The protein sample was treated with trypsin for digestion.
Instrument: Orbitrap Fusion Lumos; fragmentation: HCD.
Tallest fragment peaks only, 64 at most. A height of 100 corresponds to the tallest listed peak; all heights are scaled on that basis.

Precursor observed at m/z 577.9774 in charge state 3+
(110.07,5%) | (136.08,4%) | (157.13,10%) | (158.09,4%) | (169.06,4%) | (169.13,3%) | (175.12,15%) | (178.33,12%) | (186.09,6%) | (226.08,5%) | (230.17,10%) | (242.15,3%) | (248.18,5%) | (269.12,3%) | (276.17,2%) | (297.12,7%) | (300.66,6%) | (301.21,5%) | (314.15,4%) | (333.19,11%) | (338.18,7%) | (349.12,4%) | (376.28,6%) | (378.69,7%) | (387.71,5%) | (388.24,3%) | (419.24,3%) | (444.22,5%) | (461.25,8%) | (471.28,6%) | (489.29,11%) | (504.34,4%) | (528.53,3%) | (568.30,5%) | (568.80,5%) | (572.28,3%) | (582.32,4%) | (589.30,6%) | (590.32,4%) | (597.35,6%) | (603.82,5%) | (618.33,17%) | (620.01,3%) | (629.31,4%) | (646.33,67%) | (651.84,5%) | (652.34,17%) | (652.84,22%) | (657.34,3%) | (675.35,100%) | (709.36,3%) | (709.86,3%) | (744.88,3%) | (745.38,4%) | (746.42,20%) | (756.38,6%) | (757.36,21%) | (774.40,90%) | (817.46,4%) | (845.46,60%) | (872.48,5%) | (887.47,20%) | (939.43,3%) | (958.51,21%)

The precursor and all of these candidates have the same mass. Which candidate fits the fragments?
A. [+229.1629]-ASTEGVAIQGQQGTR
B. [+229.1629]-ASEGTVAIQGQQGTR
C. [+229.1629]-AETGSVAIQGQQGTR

[+229.1629]-ASTEGVAIQGQQGTR, candidate A. Matching b and y ions: 14 for A, 12 for B and 12 for C.

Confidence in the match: almost certain, 99%
Identified fragments: 675.35 b5 | 646.33 y6 | 845.46 b7 | 958.51 y9 | 757.36 y7-NH3 | 887.47 y8 | 618.33 b4 | 175.12 y1 | 489.29 b3 | 333.19 y3 | 230.17 whole tag | 461.25 y4 | 378.69 y7-H2O 2+ | 186.09 internal QG | 589.30 y5 | 756.38 y7-H2O | 471.28 b3-H2O | 301.21 b1 | 444.22 y4-NH3 | 158.09 y1-NH3 | 629.31 y6-NH3 | 817.46 a7 | 314.15 internal QGQ | 242.15 internal IQ | 657.34 b5-H2O | 388.24 b2 | 572.28 y5-NH3 | 276.17 y2